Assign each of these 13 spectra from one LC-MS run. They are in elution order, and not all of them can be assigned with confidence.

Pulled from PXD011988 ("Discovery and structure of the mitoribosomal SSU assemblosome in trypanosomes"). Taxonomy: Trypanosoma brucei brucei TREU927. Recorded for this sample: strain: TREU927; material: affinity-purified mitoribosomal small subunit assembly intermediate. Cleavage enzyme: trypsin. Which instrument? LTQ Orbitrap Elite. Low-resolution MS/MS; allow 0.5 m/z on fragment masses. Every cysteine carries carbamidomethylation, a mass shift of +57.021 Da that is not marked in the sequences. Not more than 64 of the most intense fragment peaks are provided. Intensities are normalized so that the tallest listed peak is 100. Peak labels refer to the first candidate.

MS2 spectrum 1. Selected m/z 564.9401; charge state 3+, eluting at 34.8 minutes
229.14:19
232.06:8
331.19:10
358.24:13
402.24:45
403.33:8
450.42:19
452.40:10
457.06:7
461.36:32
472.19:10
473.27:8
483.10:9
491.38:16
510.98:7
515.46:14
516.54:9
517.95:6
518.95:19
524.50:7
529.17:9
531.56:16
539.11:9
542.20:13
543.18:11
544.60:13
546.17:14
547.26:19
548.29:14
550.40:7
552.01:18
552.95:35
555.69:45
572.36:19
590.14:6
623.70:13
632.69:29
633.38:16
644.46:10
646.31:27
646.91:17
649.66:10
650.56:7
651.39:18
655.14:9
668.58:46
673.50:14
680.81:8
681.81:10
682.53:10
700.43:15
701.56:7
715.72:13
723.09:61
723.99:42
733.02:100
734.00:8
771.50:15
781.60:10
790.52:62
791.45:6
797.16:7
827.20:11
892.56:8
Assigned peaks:
m/z 229.14: b2
m/z 232.06: y2
m/z 331.19: y3
m/z 358.24: b3
m/z 402.24: y4
m/z 403.33: y4 M+1
m/z 461.36: y9²⁺
m/z 510.98: b9²⁺
m/z 515.46: y5
m/z 518.95: y10²⁺
m/z 572.36: y6
m/z 632.69: y12²⁺
m/z 646.31: b12²⁺
m/z 668.58: y13²⁺
m/z 673.50: y7
m/z 681.81: b13²⁺
m/z 733.02: y14²⁺
m/z 790.52: y15²⁺
Top hit: IDEAEVDPETGIAVGR + a sodium ion in place of a proton (+21.982 Da) (site open), good, 90%

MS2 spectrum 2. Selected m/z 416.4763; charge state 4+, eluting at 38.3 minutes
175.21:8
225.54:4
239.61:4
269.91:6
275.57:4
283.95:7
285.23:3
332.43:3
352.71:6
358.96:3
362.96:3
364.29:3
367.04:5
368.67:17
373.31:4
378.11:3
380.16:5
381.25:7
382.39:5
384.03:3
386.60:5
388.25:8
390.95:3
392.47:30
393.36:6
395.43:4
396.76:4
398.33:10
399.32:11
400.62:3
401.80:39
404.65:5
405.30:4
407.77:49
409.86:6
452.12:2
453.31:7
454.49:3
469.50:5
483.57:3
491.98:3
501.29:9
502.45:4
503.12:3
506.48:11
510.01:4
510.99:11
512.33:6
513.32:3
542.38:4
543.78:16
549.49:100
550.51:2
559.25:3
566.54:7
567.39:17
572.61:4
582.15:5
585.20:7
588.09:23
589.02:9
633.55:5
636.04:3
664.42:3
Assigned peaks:
m/z 285.23: b2
m/z 388.25: y3
m/z 398.33: b3
m/z 501.29: y4
m/z 502.45: y4 M+1
m/z 549.49: y10²⁺
Top hit: QRLPADVSVSAILQK and a calcium ion in place of two protons (+37.947 Da), position not fixed by the fragments, good, 90%

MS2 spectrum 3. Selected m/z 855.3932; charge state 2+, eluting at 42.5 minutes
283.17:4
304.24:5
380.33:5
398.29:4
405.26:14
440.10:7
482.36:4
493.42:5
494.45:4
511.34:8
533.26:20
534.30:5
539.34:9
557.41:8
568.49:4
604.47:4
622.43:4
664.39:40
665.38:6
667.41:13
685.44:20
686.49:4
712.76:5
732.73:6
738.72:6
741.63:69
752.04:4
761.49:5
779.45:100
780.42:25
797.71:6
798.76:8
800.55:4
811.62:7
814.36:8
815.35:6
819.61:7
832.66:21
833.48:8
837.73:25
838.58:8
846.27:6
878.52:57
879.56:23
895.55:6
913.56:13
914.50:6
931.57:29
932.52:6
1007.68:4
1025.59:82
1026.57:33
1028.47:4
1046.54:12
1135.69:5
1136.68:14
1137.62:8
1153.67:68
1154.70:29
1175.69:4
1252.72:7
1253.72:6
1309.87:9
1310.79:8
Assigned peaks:
m/z 304.24: y2
m/z 405.26: y3
m/z 533.26: y4
m/z 534.30: y4 M+1
m/z 539.34: b6-H2O
m/z 557.41: b6
m/z 664.39: y5
m/z 665.38: y5 M+1
m/z 667.41: b7-H2O
m/z 685.44: b7
m/z 686.49: b7 M+1
m/z 741.63: y13²⁺
m/z 761.49: y6-H2O
m/z 779.45: y6
m/z 780.42: y6 M+1
m/z 878.52: y7
m/z 879.56: y7 M+1
m/z 913.56: b9-H2O
m/z 931.57: b9
m/z 932.52: b9 M+1
m/z 1007.68: y8-H2O
m/z 1025.59: y8
m/z 1026.57: y8 M+1
m/z 1046.54: b10
m/z 1135.69: y9-H2O
m/z 1136.68: y9-NH3
m/z 1137.62: y9-NH3 M+1
m/z 1153.67: y9
m/z 1154.70: y9 M+1
m/z 1252.72: y10
m/z 1253.72: y10 M+1
m/z 1309.87: y11
m/z 1310.79: y11 M+1
Top hit: LDGN[Deamidated]GVQFVDMQTER, good, 95%
Mass error: -0.5 ppm | Intensity explained: 78% | Residues whose order the peaks leave open: L1-D2, G3-N4, E14-R15

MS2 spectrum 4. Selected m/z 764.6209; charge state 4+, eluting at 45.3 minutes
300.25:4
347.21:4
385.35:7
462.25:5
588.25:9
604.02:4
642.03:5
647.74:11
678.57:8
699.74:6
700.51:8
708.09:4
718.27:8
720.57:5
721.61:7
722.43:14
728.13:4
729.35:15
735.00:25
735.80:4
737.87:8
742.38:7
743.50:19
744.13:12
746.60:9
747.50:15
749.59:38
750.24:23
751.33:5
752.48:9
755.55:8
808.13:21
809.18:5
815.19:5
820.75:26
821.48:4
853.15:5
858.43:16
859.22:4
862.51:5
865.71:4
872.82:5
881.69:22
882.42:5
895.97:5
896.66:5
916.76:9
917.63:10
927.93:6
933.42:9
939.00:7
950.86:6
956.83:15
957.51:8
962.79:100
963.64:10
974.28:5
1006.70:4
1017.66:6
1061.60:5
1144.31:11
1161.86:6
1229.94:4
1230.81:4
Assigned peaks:
m/z 300.25: y5²⁺
m/z 347.21: y3
m/z 385.35: y7²⁺
m/z 462.25: y4
m/z 588.25: y15³⁺
m/z 642.03: y11²⁺
m/z 647.74: b13²⁺
m/z 721.61: b14²⁺
m/z 752.48: y7-NH3
m/z 808.13: y14²⁺
m/z 820.75: y22³⁺
m/z 858.43: y23³⁺
m/z 881.69: y15²⁺
m/z 916.76: y16²⁺
m/z 962.79: y26³⁺
m/z 1017.66: y18²⁺
m/z 1144.31: b21²⁺
Top hit: AVAEILHNSSSNAFSNMLREN[Deamidated]GLHDTAR, good, 85%
Mass error: -1.1 ppm | Intensity explained: 41% | Residues whose order the peaks leave open: A1-V2, A3-I5, H7-S10, S11-N12, S15-M17, L18-N21, G22-L23, T26-R28

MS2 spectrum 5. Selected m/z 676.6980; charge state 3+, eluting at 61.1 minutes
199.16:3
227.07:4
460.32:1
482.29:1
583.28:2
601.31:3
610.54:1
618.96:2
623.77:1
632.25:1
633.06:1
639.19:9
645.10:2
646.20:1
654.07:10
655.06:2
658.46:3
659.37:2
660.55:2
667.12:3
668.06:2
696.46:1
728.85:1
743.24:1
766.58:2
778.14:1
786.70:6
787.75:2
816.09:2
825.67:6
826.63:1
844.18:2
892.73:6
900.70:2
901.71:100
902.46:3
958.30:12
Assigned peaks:
m/z 199.16: a2
m/z 227.07: b2
m/z 618.96: y11²⁺
m/z 639.19: y17³⁺
m/z 660.55: y12-H2O²⁺
m/z 667.12: b12²⁺
m/z 786.70: y14²⁺
m/z 844.18: y15²⁺
m/z 901.71: y16²⁺
m/z 958.30: y17²⁺
Top hit: ILN[Deamidated]DSFTAENLLITHGLR, tentative, 60%; alternatively ILNDSFTAEN[Deamidated]LLITHGLR, speculative, 30%
Too few site-determining ions to place the modification firmly.

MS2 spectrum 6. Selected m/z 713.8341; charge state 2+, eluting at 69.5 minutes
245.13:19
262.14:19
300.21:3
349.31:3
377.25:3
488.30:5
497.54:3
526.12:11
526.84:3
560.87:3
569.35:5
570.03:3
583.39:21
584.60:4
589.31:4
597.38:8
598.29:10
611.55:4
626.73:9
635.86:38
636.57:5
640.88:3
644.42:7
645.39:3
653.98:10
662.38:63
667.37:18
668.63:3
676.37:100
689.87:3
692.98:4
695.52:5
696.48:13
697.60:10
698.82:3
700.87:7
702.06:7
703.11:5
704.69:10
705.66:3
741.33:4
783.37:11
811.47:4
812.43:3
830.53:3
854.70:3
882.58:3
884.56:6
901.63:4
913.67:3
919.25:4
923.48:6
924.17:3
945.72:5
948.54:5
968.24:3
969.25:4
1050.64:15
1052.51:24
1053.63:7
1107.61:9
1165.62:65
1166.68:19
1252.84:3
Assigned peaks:
m/z 245.13: y2-NH3
m/z 262.14: y2
m/z 349.31: a4
m/z 377.25: b4
m/z 526.12: y4
m/z 597.38: y5
m/z 644.42: b7
m/z 645.39: b7 M+1
m/z 704.69: prec-H2O²⁺
m/z 741.33: b8-H2O
m/z 783.37: y7
m/z 830.53: b9
m/z 882.58: y8
m/z 901.63: b10
m/z 1050.64: y10
m/z 1052.51: b11
m/z 1053.63: b11 M+1
m/z 1107.61: y11
m/z 1165.62: b12
m/z 1166.68: b12 M+1
Top hit: GVYGPAVDAAELWG, carrying a sodium ion in place of a proton (+21.982 Da) at an undetermined site, good, 90%

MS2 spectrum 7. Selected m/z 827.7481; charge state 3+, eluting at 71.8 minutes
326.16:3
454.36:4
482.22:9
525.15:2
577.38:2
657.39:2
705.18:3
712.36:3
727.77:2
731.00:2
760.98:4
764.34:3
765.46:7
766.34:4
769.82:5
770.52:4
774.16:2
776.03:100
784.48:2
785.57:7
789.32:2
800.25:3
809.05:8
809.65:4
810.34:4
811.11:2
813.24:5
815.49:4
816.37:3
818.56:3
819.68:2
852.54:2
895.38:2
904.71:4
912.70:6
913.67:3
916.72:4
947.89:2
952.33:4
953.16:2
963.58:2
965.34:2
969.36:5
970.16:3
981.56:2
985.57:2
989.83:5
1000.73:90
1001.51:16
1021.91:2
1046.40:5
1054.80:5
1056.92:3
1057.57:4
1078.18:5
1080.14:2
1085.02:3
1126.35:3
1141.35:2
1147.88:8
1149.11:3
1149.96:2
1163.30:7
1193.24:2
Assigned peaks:
m/z 482.22: b5
m/z 577.38: y5
m/z 765.46: y7
m/z 766.34: y7 M+1
m/z 815.49: b16²⁺
m/z 1000.73: y19²⁺
m/z 1163.30: y22²⁺
Top hit: GVPDLPAYVPSPVDLSSTSPFGTR + a sodium ion in place of a proton (+21.982 Da) (site open), tentative, 40%

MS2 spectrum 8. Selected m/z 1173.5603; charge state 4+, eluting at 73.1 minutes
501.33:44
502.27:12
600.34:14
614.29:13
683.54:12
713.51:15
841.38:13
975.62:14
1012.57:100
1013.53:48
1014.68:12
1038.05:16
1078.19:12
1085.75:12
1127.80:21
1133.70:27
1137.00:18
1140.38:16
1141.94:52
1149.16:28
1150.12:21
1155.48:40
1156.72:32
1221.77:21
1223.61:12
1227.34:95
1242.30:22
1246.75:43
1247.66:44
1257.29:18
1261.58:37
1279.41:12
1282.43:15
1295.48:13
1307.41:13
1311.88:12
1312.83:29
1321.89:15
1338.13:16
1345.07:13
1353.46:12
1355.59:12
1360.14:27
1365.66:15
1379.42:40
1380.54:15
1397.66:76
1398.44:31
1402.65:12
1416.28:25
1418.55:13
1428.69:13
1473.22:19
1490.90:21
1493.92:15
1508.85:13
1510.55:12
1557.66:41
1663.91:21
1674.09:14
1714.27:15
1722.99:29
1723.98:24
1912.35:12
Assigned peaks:
m/z 501.33: y4
m/z 502.27: y4 M+1
m/z 683.54: y12²⁺
m/z 841.38: y7-NH3
m/z 975.62: y17²⁺
m/z 1012.57: y9
m/z 1013.53: y9 M+1
m/z 1127.80: y10
m/z 1141.94: b19²⁺
m/z 1149.16: y30³⁺
m/z 1155.48: b29³⁺
m/z 1227.34: b31³⁺
m/z 1247.66: b10
m/z 1307.41: b22²⁺
m/z 1365.66: y12
m/z 1379.42: y24²⁺
m/z 1397.66: b36³⁺
m/z 1493.92: b25²⁺
m/z 1557.66: b26²⁺
m/z 1663.91: b28²⁺
m/z 1674.09: b14 or y29²⁺
m/z 1722.99: y30²⁺
Top hit: DRN[Deamidated]IDLGWYLPTLDTCPIHSDEELMQVLHTDPGIEDPKEK, speculative, 25%; alternatively DRNIDLGWYLPTLDTCPIHSDEELMQVLHTDPGIEDPKEK via the M+1 peak, speculative, 5%; alternatively DRNIDLGWYLPTLDTCPIHSDEELMQ[Deamidated]VLHTDPGIEDPKEK, speculative, 5%

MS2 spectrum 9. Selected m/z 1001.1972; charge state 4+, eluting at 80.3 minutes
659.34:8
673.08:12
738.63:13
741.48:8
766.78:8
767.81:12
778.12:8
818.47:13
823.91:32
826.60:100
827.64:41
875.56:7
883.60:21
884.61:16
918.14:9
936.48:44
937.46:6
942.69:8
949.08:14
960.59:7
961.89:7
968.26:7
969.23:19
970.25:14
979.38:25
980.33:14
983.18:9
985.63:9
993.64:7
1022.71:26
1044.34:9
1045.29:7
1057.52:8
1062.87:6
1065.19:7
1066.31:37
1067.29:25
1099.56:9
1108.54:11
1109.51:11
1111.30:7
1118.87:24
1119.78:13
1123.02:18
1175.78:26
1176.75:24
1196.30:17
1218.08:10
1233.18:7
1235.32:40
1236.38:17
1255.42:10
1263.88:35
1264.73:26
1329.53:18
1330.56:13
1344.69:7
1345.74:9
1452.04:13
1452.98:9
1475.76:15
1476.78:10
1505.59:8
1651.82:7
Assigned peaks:
m/z 673.08: b13²⁺
m/z 738.63: b14²⁺
m/z 741.48: b6
m/z 766.78: b15²⁺
m/z 778.12: y13²⁺
m/z 823.91: y21³⁺
m/z 826.60: y14²⁺
m/z 883.60: y15²⁺
m/z 936.48: y7
m/z 937.46: y7 M+1
m/z 949.08: y16²⁺ or y25³⁺
m/z 979.38: b19²⁺
m/z 993.64: y8
m/z 1022.71: y17²⁺
m/z 1066.31: y18²⁺
m/z 1099.56: b10
m/z 1108.54: y9
m/z 1109.51: b21-H2O²⁺
m/z 1118.87: b21²⁺
m/z 1175.78: b22²⁺
m/z 1235.32: y21²⁺
m/z 1255.42: y10
m/z 1263.88: y22²⁺
m/z 1329.53: y23²⁺
m/z 1344.69: b13
m/z 1452.04: y26²⁺
m/z 1475.76: b14
m/z 1476.78: b14 M+1
m/z 1651.82: y14
Top hit: MRQPPMGGLMGGMMGPQLSFMNPPAMFN[Deamidated]GMHFMNTR via the M+1 peak, fair, 70%; alternatively MRQPPMGGLMGGMMGPQLSFMNPPAMFNGMHFMN[Deamidated]TR via the M+1 peak, speculative, 10%

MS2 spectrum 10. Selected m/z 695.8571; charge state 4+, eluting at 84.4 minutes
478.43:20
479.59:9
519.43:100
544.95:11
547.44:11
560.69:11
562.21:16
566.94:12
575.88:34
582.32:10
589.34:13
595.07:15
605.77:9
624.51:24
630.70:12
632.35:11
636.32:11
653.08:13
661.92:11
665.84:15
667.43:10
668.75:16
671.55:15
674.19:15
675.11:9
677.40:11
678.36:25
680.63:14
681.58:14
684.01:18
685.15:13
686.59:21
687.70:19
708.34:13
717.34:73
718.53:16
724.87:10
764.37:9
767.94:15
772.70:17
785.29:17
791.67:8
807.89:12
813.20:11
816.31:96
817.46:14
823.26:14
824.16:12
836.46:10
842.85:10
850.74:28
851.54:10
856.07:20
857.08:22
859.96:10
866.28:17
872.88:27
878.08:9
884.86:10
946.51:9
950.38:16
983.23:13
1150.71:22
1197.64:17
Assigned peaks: -
Top hit: no reliable match

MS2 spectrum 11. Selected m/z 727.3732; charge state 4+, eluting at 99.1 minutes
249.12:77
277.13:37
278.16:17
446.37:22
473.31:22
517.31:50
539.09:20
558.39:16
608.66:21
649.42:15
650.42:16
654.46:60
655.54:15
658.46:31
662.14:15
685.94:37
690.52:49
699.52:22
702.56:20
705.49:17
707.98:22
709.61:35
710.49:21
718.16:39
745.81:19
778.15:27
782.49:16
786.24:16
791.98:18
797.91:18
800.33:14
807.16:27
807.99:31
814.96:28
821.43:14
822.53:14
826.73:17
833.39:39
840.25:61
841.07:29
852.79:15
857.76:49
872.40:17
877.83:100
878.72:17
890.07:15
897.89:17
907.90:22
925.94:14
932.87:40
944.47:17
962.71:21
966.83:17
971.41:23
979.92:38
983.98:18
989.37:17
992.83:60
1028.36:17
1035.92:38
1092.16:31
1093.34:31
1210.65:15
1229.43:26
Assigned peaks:
m/z 249.12: a2
m/z 277.13: b2
m/z 446.37: y4
m/z 517.31: y5
m/z 558.39: b5-H2O
m/z 654.46: y6
m/z 655.54: y6 M+1
m/z 662.14: y19³⁺
m/z 685.94: y20³⁺
m/z 709.61: y13²⁺
m/z 745.81: b14²⁺
m/z 857.76: b16²⁺
m/z 877.83: y25³⁺
m/z 897.89: b17-H2O²⁺
m/z 944.47: y18²⁺
m/z 971.41: b18²⁺
m/z 992.83: y19²⁺
m/z 1028.36: y20²⁺
Top hit: LYLGEFEAPAITALDAVQQLAHASALR with a calcium ion in place of two protons (+37.947 Da) (unlocalised), tentative, 40%

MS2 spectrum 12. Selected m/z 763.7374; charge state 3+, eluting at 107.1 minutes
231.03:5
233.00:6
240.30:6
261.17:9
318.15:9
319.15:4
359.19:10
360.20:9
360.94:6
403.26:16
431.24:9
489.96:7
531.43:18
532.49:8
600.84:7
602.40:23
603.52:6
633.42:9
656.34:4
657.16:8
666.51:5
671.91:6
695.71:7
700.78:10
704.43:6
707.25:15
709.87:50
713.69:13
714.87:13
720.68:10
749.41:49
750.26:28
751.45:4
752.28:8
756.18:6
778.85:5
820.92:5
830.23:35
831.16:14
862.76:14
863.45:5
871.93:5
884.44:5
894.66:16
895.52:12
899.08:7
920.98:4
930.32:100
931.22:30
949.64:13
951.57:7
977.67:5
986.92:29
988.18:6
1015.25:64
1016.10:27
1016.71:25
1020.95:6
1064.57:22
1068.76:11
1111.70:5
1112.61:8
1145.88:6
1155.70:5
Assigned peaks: -
Top hit: unidentified

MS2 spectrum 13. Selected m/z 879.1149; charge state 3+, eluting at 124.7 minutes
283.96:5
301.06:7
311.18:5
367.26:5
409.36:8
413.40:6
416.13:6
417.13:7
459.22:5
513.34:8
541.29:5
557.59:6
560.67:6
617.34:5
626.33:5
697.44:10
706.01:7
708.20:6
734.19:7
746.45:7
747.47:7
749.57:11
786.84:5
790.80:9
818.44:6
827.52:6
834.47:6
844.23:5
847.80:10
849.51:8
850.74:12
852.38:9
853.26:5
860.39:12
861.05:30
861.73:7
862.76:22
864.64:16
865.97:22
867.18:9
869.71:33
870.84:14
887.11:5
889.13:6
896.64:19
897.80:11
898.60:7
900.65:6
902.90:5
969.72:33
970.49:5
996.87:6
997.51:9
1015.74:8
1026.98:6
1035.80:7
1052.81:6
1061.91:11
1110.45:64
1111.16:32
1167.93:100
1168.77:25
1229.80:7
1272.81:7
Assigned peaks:
m/z 367.26: y3-H2O
m/z 416.13: b3
m/z 513.34: b4
m/z 697.44: b6
m/z 790.80: y14²⁺
m/z 864.64: y15²⁺
m/z 969.72: y17²⁺
m/z 1061.91: y19²⁺
m/z 1110.45: y20²⁺
m/z 1167.93: y21²⁺
Top hit: NWDPAIPLFLDDVDEQGRPAPLR via the M+1 peak, good, 85%
Intensity explained: 34% | Residues whose order the peaks leave open: N1-W2, A5-I6, P7-L8, L10-R23